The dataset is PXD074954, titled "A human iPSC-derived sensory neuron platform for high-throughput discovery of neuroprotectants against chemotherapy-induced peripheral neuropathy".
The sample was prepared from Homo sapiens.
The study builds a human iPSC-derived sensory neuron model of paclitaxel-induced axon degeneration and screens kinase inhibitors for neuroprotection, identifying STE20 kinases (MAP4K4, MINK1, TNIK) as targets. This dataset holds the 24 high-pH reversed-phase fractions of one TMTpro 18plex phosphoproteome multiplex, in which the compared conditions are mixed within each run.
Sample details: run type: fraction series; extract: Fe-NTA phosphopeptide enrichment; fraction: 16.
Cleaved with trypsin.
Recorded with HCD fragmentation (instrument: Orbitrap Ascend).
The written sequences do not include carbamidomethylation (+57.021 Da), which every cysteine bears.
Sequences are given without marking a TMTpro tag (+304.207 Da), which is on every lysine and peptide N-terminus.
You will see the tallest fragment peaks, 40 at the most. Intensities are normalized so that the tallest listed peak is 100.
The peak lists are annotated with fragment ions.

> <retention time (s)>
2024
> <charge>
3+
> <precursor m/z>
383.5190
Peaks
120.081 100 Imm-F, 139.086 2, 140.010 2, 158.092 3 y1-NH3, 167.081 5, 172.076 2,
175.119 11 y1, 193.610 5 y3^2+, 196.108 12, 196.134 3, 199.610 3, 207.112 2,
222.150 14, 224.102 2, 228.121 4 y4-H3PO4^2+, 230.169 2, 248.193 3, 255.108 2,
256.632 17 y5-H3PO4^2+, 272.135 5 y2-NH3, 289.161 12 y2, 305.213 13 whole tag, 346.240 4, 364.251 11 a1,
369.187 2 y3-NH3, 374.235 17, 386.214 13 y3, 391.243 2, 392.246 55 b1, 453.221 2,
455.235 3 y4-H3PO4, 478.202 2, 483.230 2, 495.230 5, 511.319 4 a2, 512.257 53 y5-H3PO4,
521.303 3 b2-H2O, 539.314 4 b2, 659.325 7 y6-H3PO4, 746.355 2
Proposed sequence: SFGS[Phospho]PNR [high]
Mods: phosphorylation on S4
Formula: C40[13C]7H75N12[15N]2O17P
Precursor error: +0.3 ppm
Explained intensity: 78%
Protein's organism: Homo sapiens
Residues whose order the peaks leave open: G3-S4